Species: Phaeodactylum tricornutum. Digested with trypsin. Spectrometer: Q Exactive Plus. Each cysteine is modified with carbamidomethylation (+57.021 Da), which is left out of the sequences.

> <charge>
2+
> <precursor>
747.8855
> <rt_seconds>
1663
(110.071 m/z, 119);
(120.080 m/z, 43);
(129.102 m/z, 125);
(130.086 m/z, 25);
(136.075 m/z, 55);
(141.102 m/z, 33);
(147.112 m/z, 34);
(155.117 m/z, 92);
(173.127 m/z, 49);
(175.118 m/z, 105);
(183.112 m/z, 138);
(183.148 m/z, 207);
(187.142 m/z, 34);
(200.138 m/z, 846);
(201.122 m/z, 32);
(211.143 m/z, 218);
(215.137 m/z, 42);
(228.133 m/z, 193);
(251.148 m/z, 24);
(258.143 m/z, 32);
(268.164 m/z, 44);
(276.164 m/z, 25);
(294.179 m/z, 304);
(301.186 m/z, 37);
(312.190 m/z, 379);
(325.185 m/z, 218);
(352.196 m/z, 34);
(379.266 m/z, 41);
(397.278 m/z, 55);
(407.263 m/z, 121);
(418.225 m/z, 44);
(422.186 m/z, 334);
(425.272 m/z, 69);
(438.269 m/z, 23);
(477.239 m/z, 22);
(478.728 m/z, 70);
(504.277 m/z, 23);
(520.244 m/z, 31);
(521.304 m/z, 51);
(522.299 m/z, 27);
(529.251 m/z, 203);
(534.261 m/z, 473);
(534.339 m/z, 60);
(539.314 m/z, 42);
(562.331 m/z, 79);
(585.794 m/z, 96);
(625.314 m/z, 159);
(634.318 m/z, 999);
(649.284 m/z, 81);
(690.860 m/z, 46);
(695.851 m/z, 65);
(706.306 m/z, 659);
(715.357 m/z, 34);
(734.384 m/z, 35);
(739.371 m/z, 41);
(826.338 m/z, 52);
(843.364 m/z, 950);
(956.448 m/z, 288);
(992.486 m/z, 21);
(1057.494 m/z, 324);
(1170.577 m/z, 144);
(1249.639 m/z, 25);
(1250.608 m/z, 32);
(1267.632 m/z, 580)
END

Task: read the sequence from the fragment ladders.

Taking the precursor at m/z 747.8855 with its charge of 2+, we get a neutral mass of 1493.756 Da.

For the y series, read from the C-terminus and start from water plus a proton (19.018):
y1 175.118: +156.100 = R
y2 276.164: +101.046 = T
y4 477.239: +201.075 = possibly N + S
y5 534.261: +57.022 = G
y6 649.284: +115.023 = D
y7 706.306: +57.022 = G
y8 843.364: +137.058 = H
y9 956.448: +113.084 = L/I
y10 1057.494: +101.046 = T
y11 1170.577: +113.083 = L/I
y12 1267.632: +97.055 = P
End of the y ladder to MH+: 227.13 = possibly A + R, or L/I + N, or Q + V

b series | from N-terminus | start H+ (1.007):
b2 228.133: +227.126 = possibly A + R, or L/I + N, or Q + V
b3 325.185: +97.052 = P
b4 438.269: +113.084 = L/I
b5 539.314: +101.045 = T

Result: (227.126 Da)PLTLHGDG(201.075 Da)TR, incomplete where a mass is shown. Each L may be isoleucine.

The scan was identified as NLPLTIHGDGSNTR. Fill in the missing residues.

227.126: NL, 227.127 by calculation
201.075: SN, 201.075 by calculation
The whole peptide comes to 1493.759 Da, against 1493.756 measured.

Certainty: very strong
Fragment ions:
y1: 175.118
y2: 276.164
y4: 477.239
y5: 534.261
y6: 649.284
y7: 706.306
y8: 843.364
y8++: 422.186
y9: 956.448
y9++: 478.728
y10: 1057.494
y10++: 529.251
y11: 1170.577
y11++: 585.794
y12: 1267.632
y12++: 634.318
y13++: 690.860
b2: 228.133
b3: 325.185
b4: 438.269
b5: 539.314
y8-NH3: 826.338
y10-H2O++: 520.244
y12-NH3: 1250.608
y12-H2O++: 625.314
b5-H2O: 521.304
a2: 200.138
p-NH3++: 739.371
int. LP-CO: 183.148
int. LT-CO: 187.142
int. LP: 211.143
int. LT: 215.137
int. IH: 251.148
int. PLT-H2O: 294.179
int. PLT: 312.190
int. TIH: 352.196
int. LPLT: 425.272
int. PLTIH: 562.331
immonium H: 110.071